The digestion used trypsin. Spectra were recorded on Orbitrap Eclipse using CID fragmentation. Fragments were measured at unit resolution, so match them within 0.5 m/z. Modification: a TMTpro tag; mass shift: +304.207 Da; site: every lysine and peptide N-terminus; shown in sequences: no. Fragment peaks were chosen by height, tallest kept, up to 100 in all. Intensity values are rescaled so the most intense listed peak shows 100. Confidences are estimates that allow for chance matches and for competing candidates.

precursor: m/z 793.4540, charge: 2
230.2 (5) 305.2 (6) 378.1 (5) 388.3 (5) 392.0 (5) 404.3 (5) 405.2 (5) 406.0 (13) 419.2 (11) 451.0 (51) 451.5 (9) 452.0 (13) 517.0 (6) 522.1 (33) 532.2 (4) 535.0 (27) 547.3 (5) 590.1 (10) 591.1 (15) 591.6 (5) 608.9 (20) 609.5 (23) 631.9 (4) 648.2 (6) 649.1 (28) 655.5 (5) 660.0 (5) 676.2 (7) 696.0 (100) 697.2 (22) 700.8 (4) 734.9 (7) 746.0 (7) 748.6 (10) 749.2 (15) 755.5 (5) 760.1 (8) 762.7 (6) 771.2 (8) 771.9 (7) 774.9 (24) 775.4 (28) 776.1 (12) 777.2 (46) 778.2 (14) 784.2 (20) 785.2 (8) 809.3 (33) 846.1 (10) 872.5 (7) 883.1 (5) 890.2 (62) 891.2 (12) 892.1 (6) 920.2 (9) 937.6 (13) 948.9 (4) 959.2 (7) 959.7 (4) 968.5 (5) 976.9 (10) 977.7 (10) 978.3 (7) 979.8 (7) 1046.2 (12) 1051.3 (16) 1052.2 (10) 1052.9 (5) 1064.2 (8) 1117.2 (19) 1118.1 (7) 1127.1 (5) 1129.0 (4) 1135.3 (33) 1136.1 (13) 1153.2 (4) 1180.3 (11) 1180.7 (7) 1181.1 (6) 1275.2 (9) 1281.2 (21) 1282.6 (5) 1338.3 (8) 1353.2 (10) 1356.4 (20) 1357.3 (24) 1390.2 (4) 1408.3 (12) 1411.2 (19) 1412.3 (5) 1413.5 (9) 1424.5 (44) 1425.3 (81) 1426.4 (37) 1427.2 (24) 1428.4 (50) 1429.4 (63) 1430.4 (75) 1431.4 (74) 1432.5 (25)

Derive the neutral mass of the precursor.
1584.893 Da [(m/z − 1.00728) × 2].

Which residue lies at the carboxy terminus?
That is lysine (K).

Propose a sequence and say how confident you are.
TENQISSAK
Confidence: very strong
Other contenders: none found

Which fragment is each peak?
451.0 [y1], 522.1 [y2], 696.0 [y4], 809.3 [y5], 405.2 [y5^2], 1051.3 [y7], 1180.3 [y8], 406.0 [b1], 535.0 [b2], 649.1 [b3], 777.2 [b4], 890.2 [b5], 1064.2 [b7], 1135.3 [b8], 631.9 [b3-NH3], 760.1 [b4-NH3], 959.2 [b6-H2O], 1117.2 [b8-H2O], 378.1 [a1], 591.1 [y3-H2O or y8^2], 784.2 [precursor-H2O^2], 697.2 [y4+i], 778.2 [b4+i], 891.2 [b5+i], 1052.2 [y7+i], 1118.1 [b8-H2O+i], 1136.1 [b8+i]

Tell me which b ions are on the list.
b1, b2, b3, b4, b5, b7 and b8.

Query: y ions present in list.
y1, y2, y4, y5, y7 and y8.